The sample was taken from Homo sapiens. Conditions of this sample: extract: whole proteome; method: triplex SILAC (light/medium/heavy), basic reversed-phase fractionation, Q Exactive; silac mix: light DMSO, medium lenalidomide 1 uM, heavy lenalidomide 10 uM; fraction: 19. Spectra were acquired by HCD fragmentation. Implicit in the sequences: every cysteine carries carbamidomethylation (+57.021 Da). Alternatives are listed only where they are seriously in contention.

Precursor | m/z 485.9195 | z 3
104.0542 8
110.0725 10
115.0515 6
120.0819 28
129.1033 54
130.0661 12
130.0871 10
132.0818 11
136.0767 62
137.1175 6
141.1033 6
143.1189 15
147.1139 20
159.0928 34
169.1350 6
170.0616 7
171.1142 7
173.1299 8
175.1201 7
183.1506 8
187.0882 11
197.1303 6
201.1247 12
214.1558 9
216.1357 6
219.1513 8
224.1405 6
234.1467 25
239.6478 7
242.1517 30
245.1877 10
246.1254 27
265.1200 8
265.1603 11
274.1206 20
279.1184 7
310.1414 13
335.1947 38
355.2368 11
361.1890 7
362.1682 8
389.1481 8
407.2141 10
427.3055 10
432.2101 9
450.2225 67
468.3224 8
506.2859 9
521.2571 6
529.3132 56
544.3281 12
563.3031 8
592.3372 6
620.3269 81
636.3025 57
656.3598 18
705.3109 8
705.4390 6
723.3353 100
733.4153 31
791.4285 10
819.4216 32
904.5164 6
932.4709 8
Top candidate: KMFVGGLSWDTSK 0.99
Modifications: none; Elemental formula: C66H102N16O19S; Precursor error: +9.5 ppm; Cleavages seen: 10 of 12; Source protein: Heterogeneous nuclear ribonucleoprotein A/B (HNRNPAB, Q99729); Species: Homo sapiens; Observed mass: 1454.737 Da; Residues the ladder does not order: K1-F3
Marked peaks:
imm M	104.05
GG internal	115.05
imm F	120.08
y1-H2O	129.10
y1-NH3	130.09
GL-CO internal	143.12
y1	147.11
GL internal	171.11
LS-CO internal	173.13
LS internal	201.12
y2-H2O	216.14
y2	234.15
SW-CO internal	246.13
SW internal	274.12
MF internal	279.12
y5-NH3^2	310.14
y3	335.19
FVGG internal	361.19
y6^2	362.17
SWD internal	389.15
b3	407.21
y4-H2O	432.21
y4	450.22
b4	506.29
b5	563.30
b6	620.33
y5	636.30
y6	723.34
b7	733.42